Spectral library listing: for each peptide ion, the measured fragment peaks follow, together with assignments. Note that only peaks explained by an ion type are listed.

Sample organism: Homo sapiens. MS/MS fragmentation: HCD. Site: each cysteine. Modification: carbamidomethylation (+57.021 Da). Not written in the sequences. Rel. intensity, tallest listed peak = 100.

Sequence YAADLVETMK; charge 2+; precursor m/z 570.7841
  (102.055 3) E immonium
  (104.053 2) M immonium
  (129.102 9) y_1-H2O
  (130.086 6) y_1-NH3
  (136.076 100) Y immonium
  (147.113 11) y_1
  (159.076 1) int. AD-CO
  (187.071 2) int. AD
  (201.124 2) int. DL-CO
  (207.113 48) a_2
  (229.118 3) int. DL
  (235.108 28) b_2
  (258.109 3) int. AAD
  (278.153 4) y_2
  (300.155 4) int. ADL
  (306.144 3) b_3
  (328.187 1) int. DLV
  (330.166 2) int. VET
  (371.193 1) int. AADL
  (379.201 10) y_3
  (399.224 2) int. ADLV
  (421.172 3) b_4
  (490.234 3) y_4-H2O
  (508.243 8) y_4
  (607.312 9) y_5
  (720.396 8) y_6
  (835.423 9) y_7
  (888.452 2) y_8-H2O
  (906.459 28) y_8
  (977.496 12) y_9
ID confidence: 0.99